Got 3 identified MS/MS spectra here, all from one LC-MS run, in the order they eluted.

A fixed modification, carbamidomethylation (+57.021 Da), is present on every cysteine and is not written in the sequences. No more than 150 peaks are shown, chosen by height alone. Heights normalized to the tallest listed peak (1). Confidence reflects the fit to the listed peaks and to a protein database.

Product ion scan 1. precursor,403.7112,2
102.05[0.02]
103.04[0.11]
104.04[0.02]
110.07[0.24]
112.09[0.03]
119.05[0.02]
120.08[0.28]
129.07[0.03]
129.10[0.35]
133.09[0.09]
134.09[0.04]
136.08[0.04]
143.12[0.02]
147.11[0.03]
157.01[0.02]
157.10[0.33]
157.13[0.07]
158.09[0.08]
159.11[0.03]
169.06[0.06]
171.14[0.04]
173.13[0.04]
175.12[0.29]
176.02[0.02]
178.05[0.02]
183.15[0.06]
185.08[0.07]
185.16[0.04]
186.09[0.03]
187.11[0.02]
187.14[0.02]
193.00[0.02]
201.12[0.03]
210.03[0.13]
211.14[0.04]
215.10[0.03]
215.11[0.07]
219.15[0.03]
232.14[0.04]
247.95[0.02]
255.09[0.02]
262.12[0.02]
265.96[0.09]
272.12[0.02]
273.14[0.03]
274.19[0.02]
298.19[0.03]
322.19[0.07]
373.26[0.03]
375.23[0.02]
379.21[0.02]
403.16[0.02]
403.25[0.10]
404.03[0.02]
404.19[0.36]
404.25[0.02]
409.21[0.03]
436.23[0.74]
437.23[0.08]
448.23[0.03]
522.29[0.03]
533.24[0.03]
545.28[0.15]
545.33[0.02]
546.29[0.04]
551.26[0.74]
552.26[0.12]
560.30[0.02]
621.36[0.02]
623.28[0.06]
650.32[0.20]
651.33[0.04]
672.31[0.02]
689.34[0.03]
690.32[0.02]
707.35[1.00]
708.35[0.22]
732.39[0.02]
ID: VGVN[Deamidated]GFGR (0.99)
Precursor mass error: -0.5 ppm | Bonds covered: 7 of 7 | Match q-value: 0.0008 | Order not shown by the fragments: none
Peaks accounted for:
112.09 → imm R-17
120.08 → imm F
129.10 → a2
157.10 → b2
158.09 → y1-17
175.12 → y1
187.11 → int. VN[Deamidated]-28
215.10 → int. VN[Deamidated]
215.11 → y2-17
232.14 → y2
262.12 → int. GFG
272.12 → int. GVN[Deamidated]
379.21 → y3
436.23 → y4
437.23 → y4+i
551.26 → y5
552.26 → y5+i
650.32 → y6
651.33 → y6+i
690.32 → y7-17
707.35 → y7
708.35 → y7+i

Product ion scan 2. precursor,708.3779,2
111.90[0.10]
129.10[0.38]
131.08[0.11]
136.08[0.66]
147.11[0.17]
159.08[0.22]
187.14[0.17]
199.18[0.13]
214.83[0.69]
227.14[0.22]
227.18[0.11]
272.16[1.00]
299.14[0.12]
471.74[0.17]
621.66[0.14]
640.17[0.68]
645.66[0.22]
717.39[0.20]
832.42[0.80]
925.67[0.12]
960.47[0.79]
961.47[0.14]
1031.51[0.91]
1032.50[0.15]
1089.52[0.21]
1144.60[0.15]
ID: SALLAQN[Deamidated]GTSSLPR (0.99)
Precursor mass error: -0.3 ppm | Bonds covered: 7 of 13 | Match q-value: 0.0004 | Order not shown by the fragments: S1-A2, L4-A5, G8-S11, P13-R14
Peaks accounted for:
131.08 → a2
159.08 → b2
199.18 → int. LL-28
227.18 → int. LL
272.16 → b3
471.74 → y9-18^2
717.39 → y7
832.42 → y8
960.47 → y9
961.47 → y9+i
1031.51 → b11
1144.60 → b12

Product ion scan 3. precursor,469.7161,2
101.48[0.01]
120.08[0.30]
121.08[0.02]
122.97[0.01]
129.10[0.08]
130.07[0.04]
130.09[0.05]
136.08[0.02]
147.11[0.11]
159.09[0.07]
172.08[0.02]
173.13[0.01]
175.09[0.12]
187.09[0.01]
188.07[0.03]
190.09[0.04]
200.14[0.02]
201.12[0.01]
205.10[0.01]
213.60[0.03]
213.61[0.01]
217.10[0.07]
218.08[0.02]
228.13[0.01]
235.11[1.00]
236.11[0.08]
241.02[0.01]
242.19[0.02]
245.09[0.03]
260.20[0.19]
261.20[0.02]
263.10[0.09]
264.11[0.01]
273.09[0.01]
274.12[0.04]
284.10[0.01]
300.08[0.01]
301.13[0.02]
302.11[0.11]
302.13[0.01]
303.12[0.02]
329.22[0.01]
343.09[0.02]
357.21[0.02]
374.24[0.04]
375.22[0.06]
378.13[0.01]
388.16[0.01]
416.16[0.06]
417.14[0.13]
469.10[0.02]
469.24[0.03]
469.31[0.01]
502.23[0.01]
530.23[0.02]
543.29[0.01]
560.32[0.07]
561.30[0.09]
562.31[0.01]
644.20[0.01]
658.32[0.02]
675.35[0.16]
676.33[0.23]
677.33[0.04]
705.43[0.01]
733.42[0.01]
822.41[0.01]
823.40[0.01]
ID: DFDWN[Deamidated]LK (0.95)
Precursor mass error: -0.5 ppm | Bonds covered: 6 of 6 | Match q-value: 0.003 | Order not shown by the fragments: none
Peaks accounted for:
120.08 → imm F
121.08 → imm F+i
129.10 → y1-18
130.09 → y1-17
147.11 → y1
159.09 → imm W
235.11 → a2
236.11 → a2+i
242.19 → y2-18
245.09 → b2-18
260.20 → y2
261.20 → y2+i
263.10 → b2
264.11 → b2+i
274.12 → int. DW-28
302.11 → int. DW
303.12 → int. DW+i
357.21 → y3-18
375.22 → y3
378.13 → b3
417.14 → int. DWN[Deamidated]
530.23 → int. DWN[Deamidated]L
543.29 → y4-18
561.30 → y4
562.31 → y4+i
658.32 → y5-18
676.33 → y5
677.33 → y5+i
823.40 → y6

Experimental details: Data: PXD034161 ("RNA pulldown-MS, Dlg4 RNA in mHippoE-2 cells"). Origin (species): Mus musculus. The study seeks RNA-binding proteins that prefer m6A-modified RNA, using a biotinylated RNA bait from a known m6A site in the Dlg4 (PSD-95) mRNA 3'-UTR. Lysates of a mouse hippocampal cell line were pulled down with m6A-RNA, unmodified A-RNA or no RNA, and the eluates were compared by proteomics. Sample details: strain: mHippoE-2; material: hippocampal cell line lysate; extract: RNA pulldown, streptavidin-agarose, biotin elution. The peptides result from digestion with trypsin. Source instrument: Q Exactive HF.